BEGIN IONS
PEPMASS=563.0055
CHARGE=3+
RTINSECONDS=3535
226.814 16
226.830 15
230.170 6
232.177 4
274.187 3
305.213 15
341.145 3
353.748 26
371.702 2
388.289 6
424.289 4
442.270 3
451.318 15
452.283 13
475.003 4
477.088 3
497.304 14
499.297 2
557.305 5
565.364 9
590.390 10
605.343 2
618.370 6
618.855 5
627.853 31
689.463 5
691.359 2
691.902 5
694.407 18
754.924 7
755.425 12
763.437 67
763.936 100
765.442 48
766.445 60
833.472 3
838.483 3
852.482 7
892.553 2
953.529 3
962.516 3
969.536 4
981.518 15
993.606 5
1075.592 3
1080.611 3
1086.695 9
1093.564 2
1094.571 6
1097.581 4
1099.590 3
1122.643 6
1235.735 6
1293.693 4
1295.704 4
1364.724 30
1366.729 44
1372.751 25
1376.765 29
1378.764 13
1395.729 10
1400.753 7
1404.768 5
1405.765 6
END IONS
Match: [+304.2071]-FLETGEVRK[+304.2071] (confidence 99%)
PTMs: a TMTpro tag on the N-terminus and a TMTpro tag on K9; Chemical formula: C64[13C]14H129N15[15N]4O21; Calculated monoisotopic mass: 1685.9962 Da; Precursor error: -0.9 ppm; Share of listed intensity explained: 23%; Bonds covered: 7 of 8; From protein: Transcriptional regulator (dctD, Q6MJ90); Location: 254-262; Protein's organism: Bdellovibrio bacteriovorus; Neutral mass: 1685.995 Da; Residues whose order the peaks leave open: V7-R8
What each peak is:
| m/z | ion |
|---|---|
| 305.213 | intact tag |
| 353.748 | y3++ |
| 424.289 | a1 |
| 451.318 | y1 |
| 452.283 | b1 |
| 497.304 | y6++ |
| 565.364 | b2 |
| 590.390 | y2-NH3 |
| 618.370 | y8++ |
| 618.855 | b8++ |
| 689.463 | y3-NH3 |
| 694.407 | b3 |
| 852.482 | b5 |
| 892.553 | y5 |
| 953.529 | a6 |
| 981.518 | b6 |
| 993.606 | y6 |
| 1122.643 | y7 |
| 1235.735 | y8 |

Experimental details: Sample species: Bdellovibrio bacteriovorus HD100. Recorded for this sample: strain: HD100 and K-12 MG1655; material: cell pellet; genotype: wild type; medium: Ca/HEPES buffer. Digested with trypsin. Spectra were acquired on Orbitrap Fusion Lumos.